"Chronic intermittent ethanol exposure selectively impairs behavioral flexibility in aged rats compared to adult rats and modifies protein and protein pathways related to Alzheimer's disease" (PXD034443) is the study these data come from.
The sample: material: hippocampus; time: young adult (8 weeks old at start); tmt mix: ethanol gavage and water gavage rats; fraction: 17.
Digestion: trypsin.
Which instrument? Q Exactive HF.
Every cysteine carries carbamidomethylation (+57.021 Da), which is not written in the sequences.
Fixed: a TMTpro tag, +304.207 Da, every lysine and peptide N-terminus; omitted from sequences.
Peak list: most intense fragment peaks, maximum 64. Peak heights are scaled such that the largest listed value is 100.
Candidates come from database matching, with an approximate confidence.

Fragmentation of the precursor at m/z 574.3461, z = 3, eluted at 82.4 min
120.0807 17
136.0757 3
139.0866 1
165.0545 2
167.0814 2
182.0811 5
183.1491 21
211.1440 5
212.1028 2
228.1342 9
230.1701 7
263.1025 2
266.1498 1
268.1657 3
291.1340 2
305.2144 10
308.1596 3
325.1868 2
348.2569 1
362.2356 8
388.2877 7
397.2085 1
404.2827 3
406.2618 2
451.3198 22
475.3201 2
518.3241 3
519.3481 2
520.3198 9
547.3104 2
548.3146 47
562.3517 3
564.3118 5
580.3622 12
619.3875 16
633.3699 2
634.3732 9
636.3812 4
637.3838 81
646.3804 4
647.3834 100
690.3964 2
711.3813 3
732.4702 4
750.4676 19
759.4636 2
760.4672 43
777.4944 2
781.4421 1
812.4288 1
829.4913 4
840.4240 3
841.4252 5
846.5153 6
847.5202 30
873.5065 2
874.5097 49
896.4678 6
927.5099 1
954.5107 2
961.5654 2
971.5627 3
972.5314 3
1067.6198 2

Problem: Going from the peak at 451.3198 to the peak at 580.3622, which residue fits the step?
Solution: That is a gap of 129.0424, so it matches glutamate (E) (residue mass 129.0426).

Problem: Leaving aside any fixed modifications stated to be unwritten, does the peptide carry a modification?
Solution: The answer is no.

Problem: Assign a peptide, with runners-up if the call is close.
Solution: GWVINPLGEK
Conf.: 0.99
Lower-ranked matches: n/a

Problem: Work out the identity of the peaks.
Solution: internal PL-CO at 183.1491 | internal PL at 211.1440 | internal NP at 212.1028 | internal IN at 228.1342 | internal PLG at 268.1657 | tag ion at 305.2144 | internal INP at 325.1868 | b1 at 362.2356 | internal PLGE at 397.2085 | y1 at 451.3198 | a2 at 520.3198 | b2 at 548.3146 | y2-H2O at 562.3517 | y2 at 580.3622 | a3 at 619.3875 | y3 at 637.3838 | b3 at 647.3834 | a4 at 732.4702 | y4 at 750.4676 | b4 at 760.4672 | a5 at 846.5153 | y5 at 847.5202 | b5 at 874.5097 | y6 at 961.5654 | b6 at 971.5627 | b7-NH3 at 1067.6198

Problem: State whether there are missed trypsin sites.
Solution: None were missed.

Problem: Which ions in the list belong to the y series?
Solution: y1, y2, y3, y4, y5 and y6.

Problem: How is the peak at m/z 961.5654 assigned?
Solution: The m/z 961.5654 peak is y6, meaning the last 6 residues (NPLGEK), charge 1+.